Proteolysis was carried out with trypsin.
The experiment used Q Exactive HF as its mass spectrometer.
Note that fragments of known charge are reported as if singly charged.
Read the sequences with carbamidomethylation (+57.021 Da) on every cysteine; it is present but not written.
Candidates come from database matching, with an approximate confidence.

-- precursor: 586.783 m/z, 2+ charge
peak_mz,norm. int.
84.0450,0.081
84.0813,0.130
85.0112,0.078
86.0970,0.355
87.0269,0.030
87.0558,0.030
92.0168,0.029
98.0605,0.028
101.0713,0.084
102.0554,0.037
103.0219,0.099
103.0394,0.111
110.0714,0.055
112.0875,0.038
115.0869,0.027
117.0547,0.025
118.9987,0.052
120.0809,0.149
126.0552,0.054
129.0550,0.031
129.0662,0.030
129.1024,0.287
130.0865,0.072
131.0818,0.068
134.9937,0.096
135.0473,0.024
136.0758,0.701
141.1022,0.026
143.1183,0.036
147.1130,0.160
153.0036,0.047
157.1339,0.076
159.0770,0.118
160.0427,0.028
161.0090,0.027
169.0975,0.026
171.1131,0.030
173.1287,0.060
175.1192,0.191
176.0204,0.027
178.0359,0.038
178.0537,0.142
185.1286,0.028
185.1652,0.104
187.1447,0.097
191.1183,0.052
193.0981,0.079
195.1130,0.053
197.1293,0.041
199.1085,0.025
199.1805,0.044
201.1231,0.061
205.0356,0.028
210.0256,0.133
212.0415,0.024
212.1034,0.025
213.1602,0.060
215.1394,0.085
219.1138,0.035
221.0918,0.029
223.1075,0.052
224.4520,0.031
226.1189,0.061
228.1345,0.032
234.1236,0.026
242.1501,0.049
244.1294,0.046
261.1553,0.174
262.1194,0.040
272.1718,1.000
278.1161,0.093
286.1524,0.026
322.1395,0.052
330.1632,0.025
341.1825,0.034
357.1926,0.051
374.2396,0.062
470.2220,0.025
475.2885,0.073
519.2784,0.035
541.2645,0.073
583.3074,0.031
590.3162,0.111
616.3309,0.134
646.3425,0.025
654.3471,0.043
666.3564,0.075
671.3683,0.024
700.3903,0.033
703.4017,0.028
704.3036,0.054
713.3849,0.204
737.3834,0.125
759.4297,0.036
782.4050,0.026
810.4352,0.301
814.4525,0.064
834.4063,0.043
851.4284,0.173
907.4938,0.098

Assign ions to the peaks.
147.1130 -> y1; 261.1553 -> y2; 374.2396 -> y3; 475.2885 -> y4; 590.3162 -> y5; 737.3834 -> y6; 851.4284 -> y7; 159.0770 -> b2; 322.1395 -> b3; 129.1024 -> y1-H2O; 130.0865 -> y1-NH3; 244.1294 -> y2-NH3; 834.4063 -> y7-NH3; 131.0818 -> a2; 84.0813 -> Imm-K-NH3; 86.0970 -> Imm-L/I; 87.0558 -> Imm-N; 120.0809 -> Imm-F; 136.0758 -> Imm-Y

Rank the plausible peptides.
- TGYNFDTLNK	99%

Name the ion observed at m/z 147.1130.
mz=147.1130; ion=y1; description=the last residue (K), charge 1+

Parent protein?
GTP-binding protein YPT10 (YPT10, P38146, Saccharomyces cerevisiae), residues 153 to 162.

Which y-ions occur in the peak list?
y1, y2, y3, y4, y5, y6 and y7.